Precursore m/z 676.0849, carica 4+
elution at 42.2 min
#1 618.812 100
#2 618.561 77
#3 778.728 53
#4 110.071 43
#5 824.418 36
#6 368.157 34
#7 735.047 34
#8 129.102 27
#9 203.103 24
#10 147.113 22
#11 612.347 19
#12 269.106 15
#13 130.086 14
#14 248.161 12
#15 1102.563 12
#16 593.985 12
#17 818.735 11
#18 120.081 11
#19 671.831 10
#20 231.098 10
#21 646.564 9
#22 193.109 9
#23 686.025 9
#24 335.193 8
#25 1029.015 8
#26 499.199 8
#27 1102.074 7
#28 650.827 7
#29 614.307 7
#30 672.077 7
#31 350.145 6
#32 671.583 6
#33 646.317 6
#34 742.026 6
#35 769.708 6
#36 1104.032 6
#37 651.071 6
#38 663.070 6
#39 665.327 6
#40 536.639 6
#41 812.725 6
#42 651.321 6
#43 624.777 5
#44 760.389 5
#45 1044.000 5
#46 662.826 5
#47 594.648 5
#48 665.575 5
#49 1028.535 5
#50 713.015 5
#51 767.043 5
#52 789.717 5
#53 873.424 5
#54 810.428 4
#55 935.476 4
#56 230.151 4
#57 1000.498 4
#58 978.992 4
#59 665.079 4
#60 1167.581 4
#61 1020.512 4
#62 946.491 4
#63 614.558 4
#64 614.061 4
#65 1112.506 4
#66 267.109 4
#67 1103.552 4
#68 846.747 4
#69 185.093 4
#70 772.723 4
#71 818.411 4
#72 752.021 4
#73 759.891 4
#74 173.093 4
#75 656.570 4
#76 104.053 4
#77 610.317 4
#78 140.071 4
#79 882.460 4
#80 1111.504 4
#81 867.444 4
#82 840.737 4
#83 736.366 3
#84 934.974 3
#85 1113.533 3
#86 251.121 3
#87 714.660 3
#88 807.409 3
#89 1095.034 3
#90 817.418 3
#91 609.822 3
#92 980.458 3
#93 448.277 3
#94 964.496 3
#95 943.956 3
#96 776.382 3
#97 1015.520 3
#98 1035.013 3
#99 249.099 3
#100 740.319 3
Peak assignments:
- imm. M, 104.05
- imm. H, 110.07
- imm. F, 120.08
- y1-H2O, 129.10
- y1-NH3, 130.09
- y1, 147.11
- a2, 203.10
- y2-H2O, 230.15
- b2, 231.10
- y2, 248.16
- EH-H2O internal, 249.10
- EH internal, 267.11
- HM internal, 269.11
- y3, 335.19
- b3-H2O, 350.15
- b3, 368.16
- y4, 448.28
- b4, 499.20
- y13+++, 536.64
- y15+++, 593.99
- y10++, 612.35
- y20++++, 618.56
- y20++++ M+1, 618.81
- y21++++, 650.83
- precursor-H2O++++, 671.58
- precursor-NH3++++, 671.83
- precursor-NH3++++ M+1, 672.08
- y17+++, 686.03
- y18+++, 735.05
- b18+++, 752.02
- y19+++, 778.73
- b19+++, 789.72
- b20+++, 818.74
- y20+++, 824.42
- y16-NH3++, 946.49
- y17++, 1028.54
- y18++, 1102.07
- y19++, 1167.58
Possible identities: {"TEHMFFEGDRIDFVREMILSTK": "near certain, 99%"}
Mods: none
Molecular formula: C120H185N31O36S2
Calculated mass: 2700.3040 Da
Error: +2.4 ppm
Bonds covered: 12 of 21
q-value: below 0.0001
Organism: Akkermansia muciniphila
Stretches of unproven order: F6-E7, G8-D9, R10-D12, F13-I18

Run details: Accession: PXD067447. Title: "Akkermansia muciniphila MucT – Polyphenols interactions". The sample comes from Akkermansia muciniphila ATCC BAA-835. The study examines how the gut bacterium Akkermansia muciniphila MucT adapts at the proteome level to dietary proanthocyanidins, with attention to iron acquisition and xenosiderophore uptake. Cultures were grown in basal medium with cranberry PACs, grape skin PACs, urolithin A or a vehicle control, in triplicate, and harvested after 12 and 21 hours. Recorded for this sample: strain: MucT (ATCC BAA-835); material: cells; medium: basal medium; treatment: vehicle control; time: 21 h. Digestion protease: trypsin. Precursors were fragmented using HCD; instrument: Orbitrap Exploris 480.